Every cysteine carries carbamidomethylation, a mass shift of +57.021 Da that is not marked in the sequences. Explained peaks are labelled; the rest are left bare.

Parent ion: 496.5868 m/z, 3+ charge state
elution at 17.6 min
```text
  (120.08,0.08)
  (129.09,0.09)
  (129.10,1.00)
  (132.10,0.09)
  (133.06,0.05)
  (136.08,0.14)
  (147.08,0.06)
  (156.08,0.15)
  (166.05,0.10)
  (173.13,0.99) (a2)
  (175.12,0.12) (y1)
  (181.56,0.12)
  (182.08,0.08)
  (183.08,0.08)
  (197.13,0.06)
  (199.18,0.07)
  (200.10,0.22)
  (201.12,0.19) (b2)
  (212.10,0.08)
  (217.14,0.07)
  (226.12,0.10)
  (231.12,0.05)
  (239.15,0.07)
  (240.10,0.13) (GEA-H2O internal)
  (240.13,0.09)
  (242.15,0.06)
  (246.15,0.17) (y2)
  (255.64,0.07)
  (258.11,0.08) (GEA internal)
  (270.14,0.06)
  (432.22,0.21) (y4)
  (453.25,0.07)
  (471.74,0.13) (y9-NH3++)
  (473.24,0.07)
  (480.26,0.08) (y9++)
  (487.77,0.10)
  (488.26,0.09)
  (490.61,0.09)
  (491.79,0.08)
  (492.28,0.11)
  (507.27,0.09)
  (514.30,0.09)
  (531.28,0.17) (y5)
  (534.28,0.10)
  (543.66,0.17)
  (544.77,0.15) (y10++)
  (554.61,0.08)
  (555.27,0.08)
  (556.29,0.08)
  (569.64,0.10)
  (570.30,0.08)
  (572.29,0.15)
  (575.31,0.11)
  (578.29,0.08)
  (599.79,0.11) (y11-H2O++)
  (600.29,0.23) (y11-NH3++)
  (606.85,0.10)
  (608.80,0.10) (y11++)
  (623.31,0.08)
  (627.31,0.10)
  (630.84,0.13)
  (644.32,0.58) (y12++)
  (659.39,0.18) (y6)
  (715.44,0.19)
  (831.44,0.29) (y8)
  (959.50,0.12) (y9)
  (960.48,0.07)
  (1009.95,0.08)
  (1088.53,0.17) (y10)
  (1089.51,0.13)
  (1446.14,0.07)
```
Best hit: SIAQEQGDKVGEAR
Confidence: 0.99
Modifications: none
Mass error: +0.7 ppm
Bonds covered: 10 of 13
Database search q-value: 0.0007
Source protein: G-protein-signaling modulator 1 (GPSM1, Q86YR5)
Protein's organism: Homo sapiens
Observed mass: 1486.739 Da
Cleavage: one end was not made by the enzyme
Order taken from the database: S1-I2, G7-D8, G11-E12

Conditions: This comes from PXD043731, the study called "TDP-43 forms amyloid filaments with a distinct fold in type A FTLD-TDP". Sample from Homo sapiens. The peptides result from digestion with chymotrypsin. Instrument used: Orbitrap Eclipse. Fragmentation used: HCD.